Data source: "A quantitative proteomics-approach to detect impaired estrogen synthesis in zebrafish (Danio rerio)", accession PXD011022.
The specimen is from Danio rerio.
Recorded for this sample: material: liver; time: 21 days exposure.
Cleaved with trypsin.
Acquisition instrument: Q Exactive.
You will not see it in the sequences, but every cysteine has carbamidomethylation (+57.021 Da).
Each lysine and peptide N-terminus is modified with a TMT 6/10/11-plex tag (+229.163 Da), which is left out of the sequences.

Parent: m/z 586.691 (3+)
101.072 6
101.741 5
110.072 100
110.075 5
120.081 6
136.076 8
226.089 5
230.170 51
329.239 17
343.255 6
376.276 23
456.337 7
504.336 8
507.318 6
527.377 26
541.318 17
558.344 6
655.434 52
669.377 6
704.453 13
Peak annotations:
imm(H): 110.072
b4: 655.434
tag ion: 230.170
b3: 527.377
y1: 376.276
y4: 704.453
imm(Y): 136.076
y2: 504.336
b2: 456.337
imm(Q): 101.072
b1: 343.255
Candidates: {"LLAQHYVSLQK": "99%"}
Bond coverage: 7 of 10; Species: Danio rerio; Residues the ladder does not order: H5-V7, S8-L9